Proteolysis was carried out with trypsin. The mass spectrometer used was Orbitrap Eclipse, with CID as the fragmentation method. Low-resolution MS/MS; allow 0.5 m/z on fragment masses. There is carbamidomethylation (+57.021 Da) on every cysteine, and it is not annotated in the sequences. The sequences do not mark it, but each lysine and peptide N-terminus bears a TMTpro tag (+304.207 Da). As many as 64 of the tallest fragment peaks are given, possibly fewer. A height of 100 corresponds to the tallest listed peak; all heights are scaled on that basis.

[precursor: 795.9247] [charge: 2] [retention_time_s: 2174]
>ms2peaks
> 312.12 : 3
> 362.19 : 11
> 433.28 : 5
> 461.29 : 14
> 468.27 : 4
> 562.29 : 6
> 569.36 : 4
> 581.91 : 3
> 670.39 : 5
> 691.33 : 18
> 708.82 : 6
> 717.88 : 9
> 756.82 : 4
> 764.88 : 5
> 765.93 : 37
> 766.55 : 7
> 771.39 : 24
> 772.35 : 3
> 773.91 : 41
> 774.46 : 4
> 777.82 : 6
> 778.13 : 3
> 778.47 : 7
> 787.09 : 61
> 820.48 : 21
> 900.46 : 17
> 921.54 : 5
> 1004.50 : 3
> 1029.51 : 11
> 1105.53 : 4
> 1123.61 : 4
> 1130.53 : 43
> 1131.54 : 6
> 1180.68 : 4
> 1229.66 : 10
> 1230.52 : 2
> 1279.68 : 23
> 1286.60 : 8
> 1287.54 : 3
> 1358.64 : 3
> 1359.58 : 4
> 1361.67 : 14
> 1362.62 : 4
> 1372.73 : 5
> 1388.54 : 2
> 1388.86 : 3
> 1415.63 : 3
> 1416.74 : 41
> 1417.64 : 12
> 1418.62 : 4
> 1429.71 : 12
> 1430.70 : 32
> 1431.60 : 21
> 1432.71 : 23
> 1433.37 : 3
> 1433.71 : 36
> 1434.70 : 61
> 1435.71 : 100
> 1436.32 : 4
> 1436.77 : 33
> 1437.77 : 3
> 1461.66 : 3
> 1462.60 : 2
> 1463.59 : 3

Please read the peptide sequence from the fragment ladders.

The precursor at m/z 795.9247, charge 2+, has a neutral mass of 1589.835 Da.

y ions read from the C-terminal end; the starting point is water plus a proton (19.018):
y2 312.12: +293.10 = a gap that could be H + R
y(n) 468.27: +156.15 = a gap that could be R, or G + V
y(n) 569.36: +101.09 = T
y(n) 670.39: +101.03 = T
y(n) 771.39: +101.00 = T
y(n) 900.46: +129.07 = E
y(n) 1029.51: +129.05 = E
y(n) 1130.53: +101.02 = T
y(n) 1229.66: +99.13 = V
Last y -> MH+ (whole peptide): 361.18 = G with the terminal +304.21

b ladder, starting at 1.007 for a proton, read from the N-terminus:
b1 362.19: +361.18 = G with the terminal +304.21
b2 461.29: +99.10 = V
b3 562.29: +101.00 = T
b4 691.33: +129.04 = E
b5 820.48: +129.15 = E
b6 921.54: +101.06 = T
b8 1123.61: +202.07 = a gap that could be A + M, or D + S, or T + T
b9 1180.68: +57.07 = G
b10 1279.68: +99.00 = V
b11 1416.74: +137.06 = H
Whole peptide (MH+, less water) minus the last b ion: 156.09 = R

The matched sequence, GVTEETTTGVHR, has a theoretical mass of 1589.833 Da.

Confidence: 0.99
Assignments: y2 (312.12), y4 (468.27), y5 (569.36), y6 (670.39), y7 (771.39), y8 (900.46), y9 (1029.51), y10 (1130.53), y11 (1229.66), b1 (362.19), b2 (461.29), b3 (562.29), b4 (691.33), b5 (820.48), b6 (921.54), b8 (1123.61), b9 (1180.68), b10 (1279.68), b11 (1416.74), b7-18 (1004.50), b8-18 (1105.53), a2 (433.28), p-18(2+) (787.09), y7+i (772.35), y10+i (1131.54), y11+i (1230.52), b11+i (1417.64)